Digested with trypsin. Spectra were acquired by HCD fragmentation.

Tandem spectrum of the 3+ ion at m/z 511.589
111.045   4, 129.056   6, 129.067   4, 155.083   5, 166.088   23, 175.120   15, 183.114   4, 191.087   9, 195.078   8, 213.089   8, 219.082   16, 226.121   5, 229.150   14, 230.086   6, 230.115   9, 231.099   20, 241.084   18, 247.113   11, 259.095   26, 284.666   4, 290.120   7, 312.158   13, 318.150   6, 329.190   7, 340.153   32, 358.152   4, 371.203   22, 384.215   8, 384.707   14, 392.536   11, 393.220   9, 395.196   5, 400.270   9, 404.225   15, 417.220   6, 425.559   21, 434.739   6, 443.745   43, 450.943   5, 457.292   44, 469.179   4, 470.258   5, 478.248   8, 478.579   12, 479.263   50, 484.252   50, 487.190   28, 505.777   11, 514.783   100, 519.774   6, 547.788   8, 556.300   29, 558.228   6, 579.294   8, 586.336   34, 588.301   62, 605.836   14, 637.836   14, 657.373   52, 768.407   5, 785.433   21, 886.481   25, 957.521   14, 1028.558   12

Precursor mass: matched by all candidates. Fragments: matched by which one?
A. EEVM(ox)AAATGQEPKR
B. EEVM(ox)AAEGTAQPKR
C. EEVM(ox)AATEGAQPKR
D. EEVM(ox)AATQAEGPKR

Answer: D
b and y ions matched to peaks: 13 for A, 11 for B, 13 for C and 18 for D.

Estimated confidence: confident, 99%
Peak annotations: internal GP at 155.08, y1 at 175.12, internal M(ox)A-CO at 191.09, internal M(ox)A at 219.08, y4++ at 229.15, internal TQ at 230.12, a2 at 231.10, b2-H2O at 241.08, internal VM(ox) at 247.11, b2 at 259.10, y5-H2O++ at 284.67, internal M(ox)AA at 290.12, internal VM(ox)A at 318.15, y6++ at 329.19, b3-H2O at 340.15, y7-H2O++ at 384.22, y7-NH3++ at 384.71, y11+++ at 392.54, y7++ at 393.22, y3 at 400.27, y12+++ at 425.56, y8-H2O++ at 434.74, y8++ at 443.75, y4 at 457.29, y9-H2O++ at 470.26, y9++ at 479.26, b4-H2O at 487.19, y10-H2O++ at 505.78, y10++ at 514.78, y11-CH4SO++ at 556.30, b5-H2O at 558.23, y11-H2O++ at 579.29, y5 at 586.34, y11++ at 588.30, y12-CH4SO++ at 605.84, y12++ at 637.84, y6 at 657.37, y7-NH3 at 768.41, y7 at 785.43, y8 at 886.48, y9 at 957.52, y10 at 1028.56